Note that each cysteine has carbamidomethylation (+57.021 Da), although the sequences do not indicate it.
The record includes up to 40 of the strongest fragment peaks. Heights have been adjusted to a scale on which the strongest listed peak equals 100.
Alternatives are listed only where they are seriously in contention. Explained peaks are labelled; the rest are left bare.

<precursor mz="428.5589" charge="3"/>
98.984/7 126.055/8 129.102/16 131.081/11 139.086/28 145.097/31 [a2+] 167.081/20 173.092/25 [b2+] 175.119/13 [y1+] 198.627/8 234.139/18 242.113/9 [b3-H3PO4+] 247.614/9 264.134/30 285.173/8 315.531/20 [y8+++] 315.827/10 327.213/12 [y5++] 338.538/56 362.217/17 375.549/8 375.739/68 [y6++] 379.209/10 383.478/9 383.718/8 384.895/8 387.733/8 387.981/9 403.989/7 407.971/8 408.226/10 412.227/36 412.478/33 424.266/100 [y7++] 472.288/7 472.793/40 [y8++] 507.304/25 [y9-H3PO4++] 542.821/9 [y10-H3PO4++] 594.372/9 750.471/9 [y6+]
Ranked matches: {"TAS[+79.9663]PPPPPKRR": "almost certain, 99%"}
Mods: phosphorylation on S3
Formula: C53H91N18O17P
Monoisotopic mass: 1282.6547 Da
Precursor mass error: +0.1 ppm
Matched intensity: 46%
Source protein: Serine/arginine repetitive matrix protein 1 (Srrm1, Q52KI8)
Position in protein: 633-643
Organism: Mus musculus
Neutral mass: 1282.655 Da
Residues whose order the peaks leave open: T1-A2, P7-R10

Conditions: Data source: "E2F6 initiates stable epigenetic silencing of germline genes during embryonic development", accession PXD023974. Sample origin: Mus musculus. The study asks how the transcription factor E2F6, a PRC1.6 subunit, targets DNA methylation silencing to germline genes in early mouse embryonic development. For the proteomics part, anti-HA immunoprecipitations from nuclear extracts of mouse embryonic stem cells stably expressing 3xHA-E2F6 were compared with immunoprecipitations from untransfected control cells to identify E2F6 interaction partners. Conditions of this sample: strain: E14TG2a embryonic stem cells; material: nuclear extract; genotype: 3xHA-E2F6 expressing; treatment: anti-HA immunoprecipitation. The mass spectrometer used for acquisition was Q Exactive Plus.